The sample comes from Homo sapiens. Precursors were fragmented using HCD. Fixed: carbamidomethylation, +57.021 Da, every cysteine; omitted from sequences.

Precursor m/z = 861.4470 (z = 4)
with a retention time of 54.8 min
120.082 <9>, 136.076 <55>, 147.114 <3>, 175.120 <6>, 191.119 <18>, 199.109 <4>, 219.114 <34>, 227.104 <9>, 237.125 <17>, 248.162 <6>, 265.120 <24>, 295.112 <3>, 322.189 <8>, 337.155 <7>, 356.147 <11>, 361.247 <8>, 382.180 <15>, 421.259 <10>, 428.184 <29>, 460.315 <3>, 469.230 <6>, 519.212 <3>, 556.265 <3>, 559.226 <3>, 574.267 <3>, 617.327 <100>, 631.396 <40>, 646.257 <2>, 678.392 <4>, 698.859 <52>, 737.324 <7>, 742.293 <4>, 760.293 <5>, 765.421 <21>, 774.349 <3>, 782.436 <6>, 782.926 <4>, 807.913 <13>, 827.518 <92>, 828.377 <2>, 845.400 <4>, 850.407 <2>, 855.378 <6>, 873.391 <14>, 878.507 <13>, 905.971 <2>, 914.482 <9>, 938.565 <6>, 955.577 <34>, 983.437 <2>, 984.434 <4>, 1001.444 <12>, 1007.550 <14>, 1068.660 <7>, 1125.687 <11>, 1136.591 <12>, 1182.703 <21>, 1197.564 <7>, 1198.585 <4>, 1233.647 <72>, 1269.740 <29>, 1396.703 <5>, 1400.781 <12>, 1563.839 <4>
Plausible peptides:
- NEGGKPKVLVSYKGENKAFYPEEISSMVLTK - 0.90
Chemical formula: C155H248N38O48S
Theoretical neutral mass: 3441.7854 Da
Backbone bonds with an ion: 12 of 30
Source protein: Heat shock 70 kDa protein 1-like (HSPA1L, P34931)
Stretches of unproven order: N1-K17, A18-F19, S26-M27
Marked peaks:
y1+: 147.114
y2+: 248.162
y3+: 361.247
y4+: 460.315
y6+: 678.392
y7+: 765.421
y8+: 878.507
y9+: 1007.550
y10+: 1136.591
y11+: 1233.647
y11++: 617.327
y12+: 1396.703
y12++: 698.859
y14++: 807.913
internal-AF-CO: 191.119
internal-PE-CO: 199.109
internal-AF: 219.114
internal-PE: 227.104
internal-PEE: 356.147
internal-AFY: 382.180
internal-PEEI: 469.230
internal-YPEE: 519.212
internal-PEEIS: 556.265
Imm-F: 120.082
Imm-Y: 136.076